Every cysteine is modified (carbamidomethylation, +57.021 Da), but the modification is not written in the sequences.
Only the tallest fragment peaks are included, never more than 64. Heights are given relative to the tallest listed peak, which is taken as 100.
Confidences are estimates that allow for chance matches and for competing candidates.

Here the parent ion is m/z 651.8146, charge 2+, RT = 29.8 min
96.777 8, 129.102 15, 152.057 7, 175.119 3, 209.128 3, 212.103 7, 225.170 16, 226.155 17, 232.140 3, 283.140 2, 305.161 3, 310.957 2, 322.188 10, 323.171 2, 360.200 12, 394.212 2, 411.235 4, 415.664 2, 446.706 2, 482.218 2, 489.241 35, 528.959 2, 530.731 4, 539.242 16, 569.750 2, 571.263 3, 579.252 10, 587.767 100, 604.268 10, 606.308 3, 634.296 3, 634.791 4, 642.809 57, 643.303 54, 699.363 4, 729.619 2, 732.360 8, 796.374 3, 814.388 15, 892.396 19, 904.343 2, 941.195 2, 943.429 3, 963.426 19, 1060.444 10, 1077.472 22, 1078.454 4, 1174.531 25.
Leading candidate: KPNACKDEQGR
Est. probability: 99%
Molecular formula: C51H87N19O19S | Monoisotopic mass: 1301.6146 Da | Error: +0.0 ppm | Matched intensity: 86% | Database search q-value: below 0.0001 | Protein match: Inosine-5'-monophosphate dehydrogenase (guaB, P0ADG8) | Protein's organism: Escherichia coli | Observed mass: 1301.615 Da | Residues whose order the peaks leave open: none
Peak identities: 175.119 [y1], 209.128 [b2-17], 212.103 [internal PN], 226.155 [b2], 232.140 [y2], 283.140 [internal PNA], 322.188 [b3-18], 323.171 [b3-17], 360.200 [y3], 394.212 [b4-17], 411.235 [b4], 446.706 [y7^2], 482.218 [y8^2], 489.241 [y4], 530.731 [y9-17^2], 539.242 [y9^2], 571.263 [b5], 579.252 [y10-17^2], 587.767 [y10^2], 604.268 [y5], 642.809 [precursor-18^2], 643.303 [precursor-17^2], 699.363 [b6], 732.360 [y6], 796.374 [b7-18], 814.388 [b7], 892.396 [y7], 943.429 [b8], 963.426 [y8], 1060.444 [y9-17], 1077.472 [y9], 1174.531 [y10]

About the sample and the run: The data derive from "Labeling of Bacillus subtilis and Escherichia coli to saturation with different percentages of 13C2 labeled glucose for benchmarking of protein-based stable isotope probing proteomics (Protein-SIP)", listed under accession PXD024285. The study covers Escherichia coli and Bacillus subtilis subsp. subtilis 6051-HGW. Benchmark for protein-based stable isotope probing: Escherichia coli and Bacillus subtilis pure cultures were grown to saturation labeling with glucose in which 0 to 10% was replaced by single-carbon labeled 13C2 glucose (eight levels, triplicate cultures). Proteomes were measured to test algorithms estimating 13C content of peptides. Sample conditions: strain: K12; material: cells; medium: M9 minimal medium with glucose; treatment: glucose-2-13C labeling; dose: 0% 13C2 glucose (natural abundance). Digestion protease: trypsin. Acquisition details: instrument Q Exactive Plus, fragmentation HCD.